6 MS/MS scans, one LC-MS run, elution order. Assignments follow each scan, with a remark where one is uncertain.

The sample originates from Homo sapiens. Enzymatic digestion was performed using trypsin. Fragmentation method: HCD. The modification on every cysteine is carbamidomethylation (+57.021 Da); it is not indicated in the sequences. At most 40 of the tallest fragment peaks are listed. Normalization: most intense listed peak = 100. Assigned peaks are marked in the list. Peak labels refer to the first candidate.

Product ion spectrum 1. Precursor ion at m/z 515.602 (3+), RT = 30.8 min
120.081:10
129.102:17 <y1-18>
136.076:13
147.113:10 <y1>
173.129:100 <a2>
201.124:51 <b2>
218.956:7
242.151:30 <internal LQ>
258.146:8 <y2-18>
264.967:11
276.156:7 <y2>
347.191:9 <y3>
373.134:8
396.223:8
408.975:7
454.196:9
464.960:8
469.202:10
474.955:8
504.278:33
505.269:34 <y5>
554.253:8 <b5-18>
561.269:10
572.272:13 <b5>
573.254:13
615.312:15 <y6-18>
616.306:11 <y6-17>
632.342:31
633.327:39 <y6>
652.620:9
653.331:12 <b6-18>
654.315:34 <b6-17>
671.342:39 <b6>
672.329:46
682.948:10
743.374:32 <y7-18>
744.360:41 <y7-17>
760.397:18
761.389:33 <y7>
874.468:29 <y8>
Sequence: TVEQNVLQQSAAQ[+0.9840]K, probability 98%

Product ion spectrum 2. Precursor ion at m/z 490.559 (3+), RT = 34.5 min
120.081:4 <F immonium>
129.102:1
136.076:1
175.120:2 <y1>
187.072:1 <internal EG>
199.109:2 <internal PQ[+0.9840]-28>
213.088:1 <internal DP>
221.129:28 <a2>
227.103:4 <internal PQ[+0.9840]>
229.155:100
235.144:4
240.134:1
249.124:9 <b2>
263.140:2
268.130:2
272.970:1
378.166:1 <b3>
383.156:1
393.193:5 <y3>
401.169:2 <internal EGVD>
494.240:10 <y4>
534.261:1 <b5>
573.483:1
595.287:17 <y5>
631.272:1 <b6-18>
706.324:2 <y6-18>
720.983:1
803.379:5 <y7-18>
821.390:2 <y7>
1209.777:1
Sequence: TFEGVDPQ[+0.9840]TTSMR, probability 99%

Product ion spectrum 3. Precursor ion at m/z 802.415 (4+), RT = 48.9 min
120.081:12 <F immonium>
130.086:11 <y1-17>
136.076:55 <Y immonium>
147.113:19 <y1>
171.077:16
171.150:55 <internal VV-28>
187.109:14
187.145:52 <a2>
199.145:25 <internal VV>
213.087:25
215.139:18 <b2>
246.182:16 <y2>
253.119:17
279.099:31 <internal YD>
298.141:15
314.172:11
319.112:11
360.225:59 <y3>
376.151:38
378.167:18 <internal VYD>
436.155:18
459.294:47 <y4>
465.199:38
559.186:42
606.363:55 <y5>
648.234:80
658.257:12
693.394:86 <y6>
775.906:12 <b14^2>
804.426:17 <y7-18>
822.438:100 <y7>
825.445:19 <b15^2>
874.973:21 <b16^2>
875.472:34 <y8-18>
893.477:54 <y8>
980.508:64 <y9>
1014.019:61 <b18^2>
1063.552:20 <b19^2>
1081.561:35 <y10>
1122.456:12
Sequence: TITSTYYRGTHGVIVVYDVTSAESFVNVK, probability 99%

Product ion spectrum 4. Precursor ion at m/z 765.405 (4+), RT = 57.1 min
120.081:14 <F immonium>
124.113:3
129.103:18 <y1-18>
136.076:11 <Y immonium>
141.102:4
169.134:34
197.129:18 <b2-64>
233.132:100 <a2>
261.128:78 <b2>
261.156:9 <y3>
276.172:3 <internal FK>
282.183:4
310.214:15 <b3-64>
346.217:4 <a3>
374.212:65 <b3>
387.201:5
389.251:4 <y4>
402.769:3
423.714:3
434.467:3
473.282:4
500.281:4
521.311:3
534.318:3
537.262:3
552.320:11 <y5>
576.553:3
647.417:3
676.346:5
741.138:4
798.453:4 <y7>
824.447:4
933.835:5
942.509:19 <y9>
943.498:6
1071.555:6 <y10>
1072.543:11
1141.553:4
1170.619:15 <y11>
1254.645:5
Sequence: M[+15.9949]LLYTEVTRYLDFKVVEGSFVYKGGK, probability 90%

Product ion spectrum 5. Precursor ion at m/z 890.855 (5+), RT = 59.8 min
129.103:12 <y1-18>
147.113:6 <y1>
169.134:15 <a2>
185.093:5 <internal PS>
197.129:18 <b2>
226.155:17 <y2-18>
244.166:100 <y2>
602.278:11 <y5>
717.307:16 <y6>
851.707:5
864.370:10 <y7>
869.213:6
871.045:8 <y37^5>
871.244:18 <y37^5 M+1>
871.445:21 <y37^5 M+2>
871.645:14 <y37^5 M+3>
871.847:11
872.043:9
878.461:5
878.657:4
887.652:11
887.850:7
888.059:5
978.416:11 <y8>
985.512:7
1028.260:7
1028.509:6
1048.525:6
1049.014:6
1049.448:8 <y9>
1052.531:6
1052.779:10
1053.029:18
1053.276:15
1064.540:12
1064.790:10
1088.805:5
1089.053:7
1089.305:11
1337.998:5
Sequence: VPSTETEALASNLM[+15.9949]GMFEKRRFRKFLVFVANFDENDPK, probability 30%; else VPSTETEALASNLMGM[+15.9949]FEKRRFRKFLVFVANFDENDPK, probability 30%; else anything else, probability 40%

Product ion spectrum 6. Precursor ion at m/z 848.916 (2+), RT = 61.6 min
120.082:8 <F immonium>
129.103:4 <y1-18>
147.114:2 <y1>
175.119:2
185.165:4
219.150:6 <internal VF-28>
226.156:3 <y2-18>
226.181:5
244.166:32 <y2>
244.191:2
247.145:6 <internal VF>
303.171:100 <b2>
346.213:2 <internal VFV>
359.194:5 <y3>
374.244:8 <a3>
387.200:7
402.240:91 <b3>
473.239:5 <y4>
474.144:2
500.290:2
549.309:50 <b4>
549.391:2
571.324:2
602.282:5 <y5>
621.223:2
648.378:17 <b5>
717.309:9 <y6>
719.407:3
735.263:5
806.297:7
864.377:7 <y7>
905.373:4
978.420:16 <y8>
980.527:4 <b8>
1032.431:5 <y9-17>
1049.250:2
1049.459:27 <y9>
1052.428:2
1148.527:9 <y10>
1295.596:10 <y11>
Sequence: [+42.0106]-FLVFVANFDENDPK, probability 99%